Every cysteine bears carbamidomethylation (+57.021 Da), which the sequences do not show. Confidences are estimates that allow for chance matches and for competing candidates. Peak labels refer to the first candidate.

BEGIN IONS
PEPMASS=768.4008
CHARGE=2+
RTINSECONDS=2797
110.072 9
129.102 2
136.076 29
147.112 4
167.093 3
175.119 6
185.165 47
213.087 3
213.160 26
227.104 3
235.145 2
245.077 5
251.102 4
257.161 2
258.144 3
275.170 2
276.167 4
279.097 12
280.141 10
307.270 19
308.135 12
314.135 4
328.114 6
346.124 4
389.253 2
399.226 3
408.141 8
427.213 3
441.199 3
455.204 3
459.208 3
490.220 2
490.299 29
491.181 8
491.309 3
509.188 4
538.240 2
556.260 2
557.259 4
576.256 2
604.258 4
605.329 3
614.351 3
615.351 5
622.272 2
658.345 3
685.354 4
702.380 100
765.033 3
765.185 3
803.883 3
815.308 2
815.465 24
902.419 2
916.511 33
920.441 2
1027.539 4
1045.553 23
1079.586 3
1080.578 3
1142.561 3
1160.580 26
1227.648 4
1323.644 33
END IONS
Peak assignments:
* 175.119 = y1
* 276.167 = y2
* 389.253 = y3
* 490.299 = y4
* 605.329 = y5
* 702.380 = y6
* 815.465 = y7
* 916.511 = y8
* 1045.553 = y9
* 1160.580 = y10
* 1323.644 = y11
* 213.160 = b2
* 685.354 = y6-NH3
* 399.226 = y7-H2O^2
* 1027.539 = y9-H2O
* 1142.561 = y10-H2O
* 185.165 = a2
* 213.087 = internal PD
* 245.077 = internal DE
* 251.102 = internal YD-CO
* 279.097 = internal YD
* 314.135 = internal PDT
* 328.114 = internal DET-H2O
* 346.124 = internal DET
* 408.141 = internal YDE
* 459.208 = internal DETL
* 509.188 = internal YDET
* 136.076 = imm. Y
Best candidate: LVYDETLPDTITR
Reliability: confident, 99%
Mods: none | Chemical formula: C68H110N16O24 | Calculated mass: 1534.7879 Da | Error: -0.5 ppm | Bonds covered: 11 of 12 | Order not fixed by the main ion series: L1-V2

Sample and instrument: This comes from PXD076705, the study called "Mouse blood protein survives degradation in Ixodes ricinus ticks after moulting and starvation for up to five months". Species: Ixodes ricinus. Conditions of this sample: material: whole tick protein extract (pooled ticks). Digest: trypsin. Which instrument and fragmentation? Q Exactive HF and HCD.